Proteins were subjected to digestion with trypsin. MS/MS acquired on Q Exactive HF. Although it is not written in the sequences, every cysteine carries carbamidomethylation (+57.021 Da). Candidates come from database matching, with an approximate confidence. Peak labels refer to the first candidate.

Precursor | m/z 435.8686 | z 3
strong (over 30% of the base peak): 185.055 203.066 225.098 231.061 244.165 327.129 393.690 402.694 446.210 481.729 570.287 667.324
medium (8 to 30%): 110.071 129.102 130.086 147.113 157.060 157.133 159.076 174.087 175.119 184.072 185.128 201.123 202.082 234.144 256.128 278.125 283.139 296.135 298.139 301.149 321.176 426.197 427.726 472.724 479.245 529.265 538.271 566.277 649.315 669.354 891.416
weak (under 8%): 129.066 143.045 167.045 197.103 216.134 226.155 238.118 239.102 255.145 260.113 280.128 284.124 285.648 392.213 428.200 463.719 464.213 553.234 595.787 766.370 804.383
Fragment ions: 147.11: y1 | 234.14: y2 | 321.18: y3 | 392.21: y4 | 479.25: y5 | 566.28: y6 | 667.32: y7 | 804.38: y8 | 402.69: y8^2 | 891.42: y9 | 446.21: y9^2 | 481.73: y10^2 | 538.27: y11^2 | 595.79: y12^2 | 231.06: b2 | 129.10: y1-18 | 130.09: y1-17 | 216.13: y2-18 | 649.32: y7-18 | 393.69: y8-18^2 | 472.72: y10-18^2 | 529.27: y11-18^2 | 203.07: a2 | 157.13: LA-28 internal | 159.08: AS internal | 185.13: LA internal | 197.10: SH-28 internal | 225.10: SH internal | 278.13: ASH-18 internal | 296.14: ASH internal | 110.07: immonium H
Assignment: DDLASHTSSASSK (0.99)
Mods: none | Molecular formula: C51H84N16O24 | Theoretical neutral mass: 1304.5844 Da | Precursor error: -0.4 ppm | Explained intensity: 53% | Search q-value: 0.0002 | Precursor neutral mass: 1304.584 Da